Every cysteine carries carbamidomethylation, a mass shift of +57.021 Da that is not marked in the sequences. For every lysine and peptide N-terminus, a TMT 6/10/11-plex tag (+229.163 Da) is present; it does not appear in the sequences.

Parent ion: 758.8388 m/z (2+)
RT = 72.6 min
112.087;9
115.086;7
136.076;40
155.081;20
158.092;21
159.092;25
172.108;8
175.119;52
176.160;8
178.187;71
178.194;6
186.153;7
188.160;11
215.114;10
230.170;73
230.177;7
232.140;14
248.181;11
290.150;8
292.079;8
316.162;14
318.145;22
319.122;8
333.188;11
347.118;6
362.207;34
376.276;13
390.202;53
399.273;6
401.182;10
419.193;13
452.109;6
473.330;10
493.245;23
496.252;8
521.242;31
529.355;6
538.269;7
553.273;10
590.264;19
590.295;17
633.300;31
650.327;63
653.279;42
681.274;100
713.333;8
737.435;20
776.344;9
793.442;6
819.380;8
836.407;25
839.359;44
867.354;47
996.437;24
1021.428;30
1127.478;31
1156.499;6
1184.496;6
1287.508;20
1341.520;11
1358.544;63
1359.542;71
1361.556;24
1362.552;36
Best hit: CMCWPGYTGR
Match probability: 0.99
Mods: only the fixed ones
Calculated mass: 1515.6624 Da
Bond coverage: 9 of 9
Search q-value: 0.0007
Taxon: Homo sapiens
Order not shown by the fragments: none
Fragment assignments:
112.087	imm. R-NH3
136.076	imm. Y
155.081	int(PG)
158.092	y1-NH3
159.092	imm. W
175.119	y1
215.114	y2-NH3
230.170	intact tag
232.140	y2
292.079	int(MC)
316.162	y3-NH3
318.145	int(PGY)
319.122	int(CW-CO)
333.188	y3
347.118	int(CW)
362.207	a1
390.202	b1
419.193	int(PGYT)
493.245	a2
496.252	y4
521.242	b2
553.273	y5
633.300	y6-NH3
650.327	y6
653.279	a3
681.274	b3
819.380	y7-NH3
836.407	y7
839.359	a4
867.354	b4
996.437	y8
1021.428	b6
1127.478	y9
1156.499	a7
1184.496	b7

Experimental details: The sample analysed here came from Homo sapiens. The protease here was trypsin. Mass spectrometer Q Exactive, fragmentation HCD.